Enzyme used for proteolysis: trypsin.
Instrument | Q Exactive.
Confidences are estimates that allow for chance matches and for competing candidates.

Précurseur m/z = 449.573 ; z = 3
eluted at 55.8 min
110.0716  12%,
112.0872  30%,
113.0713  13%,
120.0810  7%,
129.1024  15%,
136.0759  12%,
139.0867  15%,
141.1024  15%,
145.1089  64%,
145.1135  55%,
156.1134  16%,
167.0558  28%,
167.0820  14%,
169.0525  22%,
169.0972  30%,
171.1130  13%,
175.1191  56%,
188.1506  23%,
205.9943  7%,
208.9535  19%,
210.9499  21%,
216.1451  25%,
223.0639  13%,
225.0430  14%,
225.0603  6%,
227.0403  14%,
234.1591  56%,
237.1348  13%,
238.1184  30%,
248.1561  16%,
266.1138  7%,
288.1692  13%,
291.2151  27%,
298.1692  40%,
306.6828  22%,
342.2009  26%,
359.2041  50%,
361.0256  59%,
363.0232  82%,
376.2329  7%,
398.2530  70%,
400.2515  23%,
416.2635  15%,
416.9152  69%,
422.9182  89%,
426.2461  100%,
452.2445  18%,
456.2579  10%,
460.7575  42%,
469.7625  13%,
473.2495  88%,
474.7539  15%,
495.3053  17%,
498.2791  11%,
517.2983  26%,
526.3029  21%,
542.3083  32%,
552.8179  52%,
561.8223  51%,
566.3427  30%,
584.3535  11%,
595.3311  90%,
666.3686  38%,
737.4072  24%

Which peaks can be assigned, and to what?
175.12,y1
359.20,y3
306.68,y5(2+)
342.20,y6(2+)
426.25,y8(2+)
216.15,b1
498.28,y4-NH3
595.33,y5-NH3
298.17,y5-NH3(2+)
666.37,y6-NH3
737.41,y7-NH3
460.76,y9-H3PO4(2+)
517.30,y10-H3PO4(2+)
398.25,b3-H3PO4
495.31,b4-H3PO4
566.34,b5-H3PO4
188.15,a1
416.92,precursor-H3PO4(3+)
112.09,immonium R-NH3
145.11,whole tag

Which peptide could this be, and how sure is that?
[iTRAQ4plex]-ALS[Phospho]PAAPRPSR
P(correct): 0.99

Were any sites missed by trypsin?
No, none.